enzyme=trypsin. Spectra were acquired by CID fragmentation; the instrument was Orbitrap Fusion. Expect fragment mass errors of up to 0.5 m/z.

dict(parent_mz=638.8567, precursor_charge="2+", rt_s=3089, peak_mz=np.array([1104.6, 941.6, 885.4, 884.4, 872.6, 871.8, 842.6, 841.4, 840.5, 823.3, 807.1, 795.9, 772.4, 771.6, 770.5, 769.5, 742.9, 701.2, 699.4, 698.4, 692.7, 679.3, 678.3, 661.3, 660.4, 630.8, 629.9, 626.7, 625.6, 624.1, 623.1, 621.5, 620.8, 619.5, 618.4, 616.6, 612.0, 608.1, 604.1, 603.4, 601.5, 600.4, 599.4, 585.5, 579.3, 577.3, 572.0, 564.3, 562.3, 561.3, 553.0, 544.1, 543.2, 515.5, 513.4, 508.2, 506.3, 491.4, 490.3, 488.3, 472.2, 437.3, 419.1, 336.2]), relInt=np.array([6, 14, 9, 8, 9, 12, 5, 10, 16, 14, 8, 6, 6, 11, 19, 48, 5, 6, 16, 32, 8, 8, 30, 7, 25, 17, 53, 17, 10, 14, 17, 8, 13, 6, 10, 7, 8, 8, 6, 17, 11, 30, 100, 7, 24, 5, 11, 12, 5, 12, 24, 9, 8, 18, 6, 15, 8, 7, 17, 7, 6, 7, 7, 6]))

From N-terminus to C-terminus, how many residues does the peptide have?
Number of residues: 12.

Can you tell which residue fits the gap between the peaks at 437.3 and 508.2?
The peaks are 70.9 apart, matching alanine (A) with residue mass 71.0.

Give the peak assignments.
| m/z | ion |
|---|---|
| 599.4 | y5 |
| 698.4 | y6 +V |
| 769.5 | y7 +A |
| 840.5 | y8 +A |
| 941.6 | y9 +T |
| 1104.6 | y10 +Y |
| 553.0 | y10++ |
| 336.2 | b3 +TAY |
| 437.3 | b4 +T |
| 508.2 | b5 +A |
| 579.3 | b6 +A |
| 678.3 | b7 +V |
| 419.1 | b4-H2O |
| 490.3 | b5-H2O |
| 561.3 | b6-H2O |
| 660.4 | b7-H2O |
| 629.9 | precursor-H2O++ |
| 491.4 | b5-H2O isotope |
| 600.4 | y5 isotope |
| 679.3 | b7 isotope |
| 699.4 | y6 isotope |
| 770.5 | y7 isotope |
| 841.4 | y8 isotope |

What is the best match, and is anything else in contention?
TAYTAAVPVIDR
Assignment confidence: 99%

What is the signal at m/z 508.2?
The signal at m/z 508.2 corresponds to b5, namely the first 5 residues (TAYTA), charge 1+.

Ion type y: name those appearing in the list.
y5, y6, y7, y8, y9 and y10.

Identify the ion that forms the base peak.
The ion observed at m/z 599.4 is y5. It represents the last 5 residues (PVIDR), charge 1+.

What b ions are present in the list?
b3, b4, b5, b6 and b7.